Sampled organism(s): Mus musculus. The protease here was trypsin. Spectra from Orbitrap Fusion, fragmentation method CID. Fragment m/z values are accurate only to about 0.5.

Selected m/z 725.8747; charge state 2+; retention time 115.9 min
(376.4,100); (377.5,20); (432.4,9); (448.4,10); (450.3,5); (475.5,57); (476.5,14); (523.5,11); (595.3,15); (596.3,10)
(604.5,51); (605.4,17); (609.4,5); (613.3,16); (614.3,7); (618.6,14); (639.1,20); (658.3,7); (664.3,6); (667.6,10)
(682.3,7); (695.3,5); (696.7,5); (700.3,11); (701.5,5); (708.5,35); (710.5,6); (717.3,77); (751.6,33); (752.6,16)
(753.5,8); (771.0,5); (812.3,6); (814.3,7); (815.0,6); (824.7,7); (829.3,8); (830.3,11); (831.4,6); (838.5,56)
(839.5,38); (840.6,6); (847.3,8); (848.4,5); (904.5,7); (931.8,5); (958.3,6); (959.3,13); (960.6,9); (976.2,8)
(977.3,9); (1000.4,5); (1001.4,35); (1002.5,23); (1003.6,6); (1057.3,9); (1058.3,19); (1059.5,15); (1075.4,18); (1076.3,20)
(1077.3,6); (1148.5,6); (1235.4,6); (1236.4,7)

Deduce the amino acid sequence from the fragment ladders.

The precursor sits at m/z 725.8747 with charge 2+, so the neutral mass is 1449.735 Da.

Series: y; read from: C-terminus; start: water plus a proton (19.018):
y1 376.4: +357.4 = K(+229.16)
y2 475.5: +99.1 = V
y3 604.5: +129.0 = E
y4 751.6: +147.1 = F
y5 838.5: +86.9 = S
y6 1001.4: +162.9 = Y
y7 1148.5: +147.1 = F
Interval from the last y ion to the full peptide (MH+): 302.2 = an open gap

b series from the N-terminal end, starting value H+ (1.007):
b(n) 450.3: +449.3 = an open gap
b(n) 613.3: +163.0 = Y
b(n) 700.3: +87.0 = S
b(n) 847.3: +147.0 = F
b(n) 1075.4: +228.1 = possibly D + L/I, or E + V, or M + P, or N + N (order not shown)
Remaining mass between the last b ion and MH+ - H2O: 357.3 = K(+229.16)

These steps get as far as [302.2]FYSFEVK[TMT6plex], leaving the gaps open.

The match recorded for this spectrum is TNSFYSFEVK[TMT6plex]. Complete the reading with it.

TNS accounts for the 302.2 gap (calc. 302.123).
Whole peptide: calculated 1449.734 Da, measured 1449.735.

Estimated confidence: 99%
Assigned peaks: y1 376.4 | y2 475.5 | y3 604.5 | y4 751.6 | y5 838.5 | y6 1001.4 | y7 1148.5 | y8++ 618.6 | b4 450.3 | b5 613.3 | b6 700.3 | b7 847.3 | b9 1075.4 | b4-H2O 432.4 | b5-H2O 595.3 | b6-H2O 682.3 | b7-H2O 829.3 | b7-NH3 830.3 | b8-H2O 958.3 | b8-NH3 959.3 | b9-NH3 1058.3 | parent-H2O++ 717.3 | y1 isotope 377.5 | y2 isotope 476.5 | y3 isotope 605.4 | b5 isotope 614.3 | y4 isotope 752.6 | b7-NH3 isotope 831.4 | y5 isotope 839.5 | b7 isotope 848.4 | y6 isotope 1002.5